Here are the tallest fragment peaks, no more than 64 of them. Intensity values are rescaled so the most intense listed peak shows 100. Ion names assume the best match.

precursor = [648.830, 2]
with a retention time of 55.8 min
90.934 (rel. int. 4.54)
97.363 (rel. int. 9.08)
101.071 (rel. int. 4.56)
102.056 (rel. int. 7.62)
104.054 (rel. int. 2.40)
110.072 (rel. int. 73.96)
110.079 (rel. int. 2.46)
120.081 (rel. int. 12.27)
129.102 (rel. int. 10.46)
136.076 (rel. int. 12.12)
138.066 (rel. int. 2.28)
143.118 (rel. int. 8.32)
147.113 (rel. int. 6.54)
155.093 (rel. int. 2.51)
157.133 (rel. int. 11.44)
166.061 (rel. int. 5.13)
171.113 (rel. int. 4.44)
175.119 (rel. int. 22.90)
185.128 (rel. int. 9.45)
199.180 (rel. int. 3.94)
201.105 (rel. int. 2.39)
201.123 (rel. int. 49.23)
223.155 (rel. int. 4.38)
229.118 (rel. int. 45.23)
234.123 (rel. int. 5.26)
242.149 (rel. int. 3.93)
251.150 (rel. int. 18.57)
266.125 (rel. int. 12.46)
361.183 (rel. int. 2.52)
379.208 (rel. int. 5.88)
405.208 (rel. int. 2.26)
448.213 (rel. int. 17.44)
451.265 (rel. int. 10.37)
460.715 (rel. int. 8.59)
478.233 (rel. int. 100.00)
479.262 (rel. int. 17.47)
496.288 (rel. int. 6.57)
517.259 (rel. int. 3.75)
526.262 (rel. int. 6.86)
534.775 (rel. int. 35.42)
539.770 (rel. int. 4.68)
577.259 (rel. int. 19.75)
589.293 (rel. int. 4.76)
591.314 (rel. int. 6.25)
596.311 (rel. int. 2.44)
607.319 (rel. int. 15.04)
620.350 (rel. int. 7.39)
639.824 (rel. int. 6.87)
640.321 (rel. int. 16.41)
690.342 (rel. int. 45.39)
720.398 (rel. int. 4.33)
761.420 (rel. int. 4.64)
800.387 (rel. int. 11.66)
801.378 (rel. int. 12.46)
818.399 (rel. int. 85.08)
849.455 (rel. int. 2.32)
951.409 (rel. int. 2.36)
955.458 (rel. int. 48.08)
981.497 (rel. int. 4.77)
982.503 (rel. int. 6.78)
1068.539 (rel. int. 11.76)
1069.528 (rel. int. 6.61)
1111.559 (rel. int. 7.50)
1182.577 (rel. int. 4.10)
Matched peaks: 175.119 y(1) | 361.183 y(3) | 448.213 y(4) | 577.259 y(5) | 690.342 y(6) | 818.399 y(7) | 955.458 y(8) | 478.233 y(8)^2+ | 1068.539 y(9) | 534.775 y(9)^2+ | 591.314 y(10)^2+ | 229.118 b(2) | 479.262 b(4) | 607.319 b(5) | 720.398 b(6) | 800.387 y(7)-H2O | 801.378 y(7)-NH3 | 526.262 y(9)-NH3^2+ | 201.123 a(2) | 451.265 a(4) | 639.824 precursor-H2O^2+ | 640.321 precursor-NH3^2+ | 223.155 int. LH-CO | 242.149 int. QL | 251.150 int. LH | 266.125 int. HQ | 379.208 int. LHQ | 101.071 Q immonium | 102.056 E immonium | 110.072 H immonium
Candidates, best first:
- DILHQLESGER (confidence 99%)
PTMs: none
Calculated mass: 1295.6470 Da
Cleavages seen: 9 of 10
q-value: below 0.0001
From protein: DNA mismatch repair protein MutS (mutS, A1B095)
Location: 803-813

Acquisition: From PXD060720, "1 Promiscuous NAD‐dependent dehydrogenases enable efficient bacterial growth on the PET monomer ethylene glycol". Taxon: Paracoccus denitrificans SD1. Recorded for this sample: material: cells. Peptides were produced with trypsin as the protease. Acquisition: HCD on Orbitrap Exploris 480.